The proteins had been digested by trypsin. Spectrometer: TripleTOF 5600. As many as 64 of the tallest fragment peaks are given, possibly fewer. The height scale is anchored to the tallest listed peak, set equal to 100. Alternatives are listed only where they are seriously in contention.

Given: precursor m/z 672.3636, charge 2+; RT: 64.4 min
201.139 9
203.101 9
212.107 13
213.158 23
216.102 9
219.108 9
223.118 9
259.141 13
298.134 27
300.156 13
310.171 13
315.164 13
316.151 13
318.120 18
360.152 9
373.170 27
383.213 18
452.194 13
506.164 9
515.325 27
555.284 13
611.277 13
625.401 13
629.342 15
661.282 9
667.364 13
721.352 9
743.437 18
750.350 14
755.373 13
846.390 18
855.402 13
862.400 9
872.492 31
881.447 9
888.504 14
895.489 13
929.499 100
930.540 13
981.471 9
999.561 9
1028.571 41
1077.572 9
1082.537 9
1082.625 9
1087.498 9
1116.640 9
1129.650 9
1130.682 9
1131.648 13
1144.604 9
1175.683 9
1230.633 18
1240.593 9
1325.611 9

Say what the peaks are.
515.325 -> y4 | 743.437 -> y6 | 872.492 -> y7 | 929.499 -> y8 | 1028.571 -> y9 | 1230.633 -> y11 | 316.151 -> b3 | 298.134 -> b3-H2O | 300.156 -> int(GEL)

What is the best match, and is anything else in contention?
LSDVGELDNLIR
Posterior probability: 0.99

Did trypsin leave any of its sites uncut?
The peptide contains none.

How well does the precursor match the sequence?
With a calculated m/z of 672.3619, the error comes to +2.5 ppm.